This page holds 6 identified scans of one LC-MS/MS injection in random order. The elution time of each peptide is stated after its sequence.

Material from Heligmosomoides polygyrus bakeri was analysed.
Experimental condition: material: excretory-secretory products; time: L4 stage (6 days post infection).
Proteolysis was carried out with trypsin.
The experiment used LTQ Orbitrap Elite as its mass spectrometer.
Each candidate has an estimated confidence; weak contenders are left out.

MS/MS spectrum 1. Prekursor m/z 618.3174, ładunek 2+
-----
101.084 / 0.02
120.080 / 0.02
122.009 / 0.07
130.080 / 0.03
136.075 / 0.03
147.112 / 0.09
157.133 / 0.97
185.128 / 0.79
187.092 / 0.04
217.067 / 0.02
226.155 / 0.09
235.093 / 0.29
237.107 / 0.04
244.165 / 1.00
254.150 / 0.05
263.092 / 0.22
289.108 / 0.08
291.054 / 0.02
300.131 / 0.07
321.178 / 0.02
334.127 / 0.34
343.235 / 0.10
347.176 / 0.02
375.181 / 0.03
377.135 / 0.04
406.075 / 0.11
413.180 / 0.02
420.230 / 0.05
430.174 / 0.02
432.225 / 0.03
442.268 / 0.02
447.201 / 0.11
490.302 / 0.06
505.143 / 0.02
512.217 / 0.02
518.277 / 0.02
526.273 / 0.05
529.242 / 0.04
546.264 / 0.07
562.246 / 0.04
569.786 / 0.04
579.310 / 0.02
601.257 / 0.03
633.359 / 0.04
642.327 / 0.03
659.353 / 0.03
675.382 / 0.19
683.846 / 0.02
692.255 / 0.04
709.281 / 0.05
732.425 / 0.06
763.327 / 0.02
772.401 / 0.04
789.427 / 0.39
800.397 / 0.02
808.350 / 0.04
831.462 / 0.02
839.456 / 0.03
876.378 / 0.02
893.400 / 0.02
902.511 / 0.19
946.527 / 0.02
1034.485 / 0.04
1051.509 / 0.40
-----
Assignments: y_1 = 147.112; y_2 = 244.165; y_3 = 343.235; y_4 = 490.302; y_6 = 675.382; y_7 = 789.427; y_8 = 902.511; y_9 = 1051.509; b_2 = 185.128; b_3 = 334.127; b_8 = 893.400; y_2-H2O = 226.155; y_7-NH3 = 772.401; y_9-NH3 = 1034.485; b_6-NH3 = 601.257; b_8-NH3 = 876.378; a_2 = 157.133; internal NGQ = 300.131; internal GQFV = 432.225; internal NGQF = 447.201; Imm-F = 120.080
Proposed peptide: ALC(mmts)LNGQFVPK (confident)
RT (min): 102.8

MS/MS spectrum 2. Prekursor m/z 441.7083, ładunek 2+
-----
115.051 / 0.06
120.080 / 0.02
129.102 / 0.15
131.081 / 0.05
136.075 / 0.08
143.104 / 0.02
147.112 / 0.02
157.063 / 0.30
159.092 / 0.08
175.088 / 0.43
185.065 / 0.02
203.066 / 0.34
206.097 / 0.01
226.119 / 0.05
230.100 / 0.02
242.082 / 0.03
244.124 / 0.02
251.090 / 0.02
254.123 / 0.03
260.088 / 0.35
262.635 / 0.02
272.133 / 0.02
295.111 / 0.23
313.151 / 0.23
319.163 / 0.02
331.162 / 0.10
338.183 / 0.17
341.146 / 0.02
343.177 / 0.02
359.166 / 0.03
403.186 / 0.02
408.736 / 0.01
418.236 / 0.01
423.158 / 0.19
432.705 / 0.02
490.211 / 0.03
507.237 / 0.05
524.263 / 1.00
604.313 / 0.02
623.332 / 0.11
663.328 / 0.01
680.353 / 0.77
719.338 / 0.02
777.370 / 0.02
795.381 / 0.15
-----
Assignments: y_2 = 338.183; y_3 = 524.263; y_4 = 623.332; y_5 = 680.353; y_6 = 795.381; b_2 = 203.066; b_3 = 260.088; y_3-NH3 = 507.237; y_5-NH3 = 663.328; y_6-H2O = 777.370; b_4-H2O = 341.146; precursor-H2O^2+ = 432.705; internal GVW = 343.177; Imm-Y = 136.075; Imm-W = 159.092
Proposed peptide: SDGVWYR (confident)
RT (min): 60.2

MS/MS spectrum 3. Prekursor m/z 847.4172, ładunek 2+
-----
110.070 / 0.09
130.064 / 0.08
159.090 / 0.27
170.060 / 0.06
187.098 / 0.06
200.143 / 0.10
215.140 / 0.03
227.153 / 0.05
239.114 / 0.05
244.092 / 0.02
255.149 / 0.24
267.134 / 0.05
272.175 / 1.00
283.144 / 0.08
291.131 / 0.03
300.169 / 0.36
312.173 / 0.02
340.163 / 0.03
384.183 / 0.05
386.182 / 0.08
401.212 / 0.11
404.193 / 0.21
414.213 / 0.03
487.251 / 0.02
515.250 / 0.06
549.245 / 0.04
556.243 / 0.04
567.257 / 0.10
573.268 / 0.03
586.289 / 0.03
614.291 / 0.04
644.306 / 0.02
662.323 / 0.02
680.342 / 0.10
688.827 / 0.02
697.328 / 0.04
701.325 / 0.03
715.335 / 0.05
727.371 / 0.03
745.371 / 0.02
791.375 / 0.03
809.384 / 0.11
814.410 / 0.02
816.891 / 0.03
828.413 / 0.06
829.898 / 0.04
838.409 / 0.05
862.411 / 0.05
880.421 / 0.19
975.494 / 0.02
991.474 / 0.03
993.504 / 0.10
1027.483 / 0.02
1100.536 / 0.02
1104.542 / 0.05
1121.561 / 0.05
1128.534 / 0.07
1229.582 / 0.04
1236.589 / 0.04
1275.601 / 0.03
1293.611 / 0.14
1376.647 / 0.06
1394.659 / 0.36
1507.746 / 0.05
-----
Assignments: y_2 = 267.134; y_3 = 404.193; y_4 = 567.257; y_5 = 680.342; y_6 = 809.384; y_7 = 880.421; y_8 = 993.504; y_9 = 1121.561; y_10 = 1236.589; y_11 = 1293.611; y_12 = 1394.659; y_13 = 1507.746; b_2 = 300.169; b_5 = 573.268; b_6 = 701.325; b_7 = 814.410; y_3-H2O = 386.182; y_4-H2O = 549.245; y_5-H2O = 662.323; y_6-H2O = 791.375; y_7-H2O = 862.411; y_8-H2O = 975.494; y_9-NH3 = 1104.542; y_11-H2O = 1275.601; y_12-H2O = 1376.647; y_12-H2O^2+ = 688.827; y_13-H2O^2+ = 745.371; a_2 = 272.175; precursor-H2O^2+ = 838.409; internal LT = 215.140; internal HT = 239.114; internal DQ = 244.092; internal LYH = 414.213; Imm-H = 110.070; Imm-W = 159.090
Proposed peptide: WLTGDQLAELYHTF (confident)
RT (min): 147.1

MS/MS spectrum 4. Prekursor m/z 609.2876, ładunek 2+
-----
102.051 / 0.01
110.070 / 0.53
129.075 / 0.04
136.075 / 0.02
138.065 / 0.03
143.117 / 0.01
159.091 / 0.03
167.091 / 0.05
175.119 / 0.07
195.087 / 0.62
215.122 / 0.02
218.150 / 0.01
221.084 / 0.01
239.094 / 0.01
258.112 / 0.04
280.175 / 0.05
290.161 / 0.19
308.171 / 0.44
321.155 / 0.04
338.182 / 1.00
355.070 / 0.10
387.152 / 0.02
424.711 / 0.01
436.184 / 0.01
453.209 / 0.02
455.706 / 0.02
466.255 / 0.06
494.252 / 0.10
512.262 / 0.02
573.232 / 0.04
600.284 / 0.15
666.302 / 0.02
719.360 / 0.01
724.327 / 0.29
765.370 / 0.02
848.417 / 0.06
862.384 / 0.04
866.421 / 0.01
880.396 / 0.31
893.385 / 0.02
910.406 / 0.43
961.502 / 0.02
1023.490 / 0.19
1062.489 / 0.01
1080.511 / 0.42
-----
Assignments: y_1 = 175.119; y_2 = 338.182; y_3 = 453.209; y_6 = 724.327; y_7 = 910.406; y_7^2+ = 455.706; y_8 = 1023.490; y_9 = 1080.511; b_2 = 195.087; b_3 = 308.171; b_4 = 494.252; b_6 = 666.302; b_7 = 765.370; b_8 = 880.396; y_2-NH3 = 321.155; y_3-NH3 = 436.184; y_7-NH3 = 893.385; b_3-H2O = 290.161; b_8-H2O = 862.384; a_2 = 167.091; a_3 = 280.175; a_4 = 466.255; precursor-H2O^2+ = 600.284; internal N(deam)GVD = 387.152; Imm-H = 110.070; Imm-Y = 136.075; Imm-W = 159.091
Proposed peptide: HGIWN(deam)GVDYR (probable)
RT (min): 79.2

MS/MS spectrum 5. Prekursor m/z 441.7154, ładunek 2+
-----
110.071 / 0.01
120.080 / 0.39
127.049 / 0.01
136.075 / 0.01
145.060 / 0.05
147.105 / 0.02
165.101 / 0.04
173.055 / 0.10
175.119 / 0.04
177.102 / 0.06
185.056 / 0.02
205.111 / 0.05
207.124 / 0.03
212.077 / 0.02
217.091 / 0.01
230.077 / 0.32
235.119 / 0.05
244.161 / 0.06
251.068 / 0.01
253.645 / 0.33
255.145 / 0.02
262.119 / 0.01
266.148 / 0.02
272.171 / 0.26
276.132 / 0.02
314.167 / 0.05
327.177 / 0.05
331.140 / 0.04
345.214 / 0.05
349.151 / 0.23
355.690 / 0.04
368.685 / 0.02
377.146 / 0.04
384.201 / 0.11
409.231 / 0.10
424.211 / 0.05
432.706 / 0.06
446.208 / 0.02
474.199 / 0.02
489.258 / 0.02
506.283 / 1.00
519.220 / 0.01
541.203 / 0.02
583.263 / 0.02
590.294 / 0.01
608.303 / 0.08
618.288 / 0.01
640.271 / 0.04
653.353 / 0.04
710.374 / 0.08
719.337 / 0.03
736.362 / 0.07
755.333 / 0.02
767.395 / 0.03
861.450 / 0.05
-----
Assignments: y_1 = 175.119; y_2 = 272.171; y_3 = 409.231; y_4 = 506.283; y_4^2+ = 253.645; y_5 = 653.353; y_5^2+ = 327.177; y_6 = 710.374; y_6^2+ = 355.690; y_7 = 767.395; y_7^2+ = 384.201; b_2 = 173.055; b_3 = 230.077; b_4 = 377.146; b_5 = 474.199; y_2-NH3 = 255.145; y_4-NH3 = 489.258; a_2 = 145.060; a_4 = 349.151; precursor-H2O^2+ = 432.706; internal PH-CO = 207.124; internal PH = 235.119; internal GGF = 262.119; Imm-H = 110.071; Imm-F = 120.080
Proposed peptide: N(deam)GGFPHPR (confident)
RT (min): 40.4

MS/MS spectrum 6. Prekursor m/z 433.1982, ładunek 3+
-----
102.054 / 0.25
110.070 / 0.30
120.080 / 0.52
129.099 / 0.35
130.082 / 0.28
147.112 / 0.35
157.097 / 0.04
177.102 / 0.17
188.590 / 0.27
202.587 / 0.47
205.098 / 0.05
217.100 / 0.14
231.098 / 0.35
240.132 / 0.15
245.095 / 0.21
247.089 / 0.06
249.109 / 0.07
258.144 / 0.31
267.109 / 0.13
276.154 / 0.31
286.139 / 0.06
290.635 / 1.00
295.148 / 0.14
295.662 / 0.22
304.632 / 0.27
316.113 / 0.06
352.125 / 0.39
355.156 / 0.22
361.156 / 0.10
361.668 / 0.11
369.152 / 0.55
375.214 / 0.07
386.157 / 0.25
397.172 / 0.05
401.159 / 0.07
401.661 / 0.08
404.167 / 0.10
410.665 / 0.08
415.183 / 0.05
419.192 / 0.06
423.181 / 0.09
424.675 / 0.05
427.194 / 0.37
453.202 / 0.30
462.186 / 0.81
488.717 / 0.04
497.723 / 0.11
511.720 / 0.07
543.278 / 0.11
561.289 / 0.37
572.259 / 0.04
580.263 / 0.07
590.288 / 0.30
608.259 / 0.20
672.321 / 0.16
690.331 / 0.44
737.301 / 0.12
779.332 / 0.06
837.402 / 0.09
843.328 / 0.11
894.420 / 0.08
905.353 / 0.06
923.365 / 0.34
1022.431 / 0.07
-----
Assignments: y_1 = 147.112; y_2 = 276.154; y_5 = 561.289; y_6 = 690.331; y_7 = 837.402; y_8 = 894.420; b_2 = 267.109; b_3 = 404.167; b_3^2+ = 202.587; b_4^2+ = 231.098; b_5 = 608.259; b_5^2+ = 304.632; b_6 = 737.301; b_6^2+ = 369.152; b_8 = 923.365; b_8^2+ = 462.186; b_9 = 1022.431; b_9^2+ = 511.720; y_2-H2O = 258.144; y_5-H2O = 543.278; y_6-H2O = 672.321; b_3-H2O = 386.157; b_8-H2O = 905.353; a_5 = 580.263; precursor-H2O^3+ = 427.194; internal GV = 157.097; internal GF-CO = 177.102; internal GF = 205.098; internal EGV = 286.139; internal EEG = 316.113; internal EEGV = 415.183; Imm-E = 102.054; Imm-H = 110.070; Imm-F = 120.080
Proposed peptide: HEHGFEEGVEK (confident)
RT (min): 32.8